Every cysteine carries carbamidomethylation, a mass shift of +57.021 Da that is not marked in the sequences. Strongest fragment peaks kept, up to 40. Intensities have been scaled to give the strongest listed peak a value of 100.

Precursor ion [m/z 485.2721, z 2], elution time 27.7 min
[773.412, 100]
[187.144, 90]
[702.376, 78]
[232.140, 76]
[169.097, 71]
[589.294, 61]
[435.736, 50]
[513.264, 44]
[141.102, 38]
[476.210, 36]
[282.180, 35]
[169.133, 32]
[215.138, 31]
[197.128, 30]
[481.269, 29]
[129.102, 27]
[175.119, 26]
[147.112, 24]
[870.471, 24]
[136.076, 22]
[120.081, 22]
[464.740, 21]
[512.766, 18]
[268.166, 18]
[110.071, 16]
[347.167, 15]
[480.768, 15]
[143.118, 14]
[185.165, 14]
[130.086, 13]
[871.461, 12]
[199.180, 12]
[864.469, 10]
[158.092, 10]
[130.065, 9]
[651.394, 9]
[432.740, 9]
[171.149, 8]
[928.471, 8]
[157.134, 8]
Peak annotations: {"int. PA-CO": 141.10, "y(1)-NH3": 158.09, "int. PA": 169.10, "a(2)": 169.13, "y(1)": 175.12, "b(2)": 197.13, "y(2)": 232.14, "b(3)": 268.17, "int. PAL": 282.18, "y(3)": 347.17, "y(8)²⁺": 435.74, "y(4)": 476.21, "y(5)": 589.29, "y(6)": 702.38, "y(7)": 773.41, "y(8)": 870.47}
Leading candidate: VPALIEDGR - 99%
Modifications: none; Molecular formula: C42H72N12O14; Calculated mass: 968.5291 Da; Error: +0.6 ppm; Explained intensity: 59%; Neutral mass: 968.530 Da; Order not shown by the fragments: none

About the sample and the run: Peptides were produced with trypsin as the protease. For these measurements the instrument was Q Exactive and fragmentation was done by HCD.